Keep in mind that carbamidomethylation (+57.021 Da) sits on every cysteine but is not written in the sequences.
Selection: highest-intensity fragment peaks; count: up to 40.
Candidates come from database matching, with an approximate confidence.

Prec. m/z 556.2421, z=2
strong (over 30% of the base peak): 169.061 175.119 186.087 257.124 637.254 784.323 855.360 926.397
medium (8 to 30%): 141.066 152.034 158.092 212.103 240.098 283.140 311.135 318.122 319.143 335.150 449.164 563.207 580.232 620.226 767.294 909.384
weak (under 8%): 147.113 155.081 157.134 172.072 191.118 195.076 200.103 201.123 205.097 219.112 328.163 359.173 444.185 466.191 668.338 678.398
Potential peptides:
1) GQAAFGNMCR, 99%
Modified residues: only the fixed ones
Precursor mass error: -0.2 ppm
Bond coverage: 8 of 9
Protein: Large ribosomal subunit protein uL4 C-terminal domain-containing protein (MMYC01_208991, A0A175VVY8)
Taxon: Madurella mycetomatis
Observed mass: 1110.470 Da
Termini: one end was not made by the enzyme
Order not shown by the fragments: G1-Q2
Fragment annotation: 158.09 a2, 169.06 b2-17, 172.07 internal-GN, 175.12 y1, 186.09 b2, 191.12 internal-AF-28, 200.10 internal-QA, 205.10 internal-FG, 219.11 internal-AF, 240.10 b3-17, 257.12 b3, 311.14 b4-17, 318.12 y2-17, 319.14 internal-FGN, 328.16 b4, 335.15 y2, 449.16 y3-17, 466.19 y3, 563.21 y4-17, 580.23 y4, 620.23 y5-17, 637.25 y5, 767.29 y6-17, 784.32 y6, 855.36 y7, 926.40 y8

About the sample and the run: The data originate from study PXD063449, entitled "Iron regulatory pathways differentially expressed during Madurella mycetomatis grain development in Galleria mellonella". The sample was sourced from Madurella mycetomatis. Sample conditions: strain: MM55; material: mycelia; treatment: iron limitation; time: 7 days; medium: iron-deplete yeast nitrogen base with glucose and glutamine, pH 6.5; extract: SDS lysate, FASP tryptic digest. Cleaved with trypsin. Instrument: Q Exactive (fragmentation by HCD).